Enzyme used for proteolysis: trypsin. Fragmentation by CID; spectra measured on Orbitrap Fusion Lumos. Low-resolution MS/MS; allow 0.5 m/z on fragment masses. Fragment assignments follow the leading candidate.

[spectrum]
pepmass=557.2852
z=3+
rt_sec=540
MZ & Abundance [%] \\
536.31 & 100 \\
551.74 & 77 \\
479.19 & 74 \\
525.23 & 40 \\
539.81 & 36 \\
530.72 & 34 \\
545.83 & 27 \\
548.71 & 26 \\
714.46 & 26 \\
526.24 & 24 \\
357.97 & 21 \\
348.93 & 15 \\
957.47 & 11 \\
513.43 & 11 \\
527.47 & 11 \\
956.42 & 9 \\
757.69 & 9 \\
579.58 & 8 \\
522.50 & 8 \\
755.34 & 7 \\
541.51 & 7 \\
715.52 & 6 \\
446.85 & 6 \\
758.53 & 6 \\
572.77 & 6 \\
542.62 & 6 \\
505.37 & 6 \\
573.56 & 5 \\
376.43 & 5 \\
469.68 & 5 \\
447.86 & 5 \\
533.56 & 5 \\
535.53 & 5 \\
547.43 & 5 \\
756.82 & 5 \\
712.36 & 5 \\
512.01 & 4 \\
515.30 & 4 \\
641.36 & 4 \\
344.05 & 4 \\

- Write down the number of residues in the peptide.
  Number of residues: 12.

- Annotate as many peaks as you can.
  712.36 y6, 956.42 y8 +PM(+15.99), 479.19 y8^2+, 579.58 y10^2+ +SN, 376.43 b1 +(+304.21)-A, 513.43 b2 +H, 714.46 b4 +SN, 515.30 b7^2+ +PM(+15.99)A, 572.77 b8^2+ +D, 357.97 b4^2+ or y9^3+, 551.74 p-H2O^3+, 715.52 b4 13C

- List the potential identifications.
    (+304.21)-AHSNPM(+15.99)ADHTLR (0.99)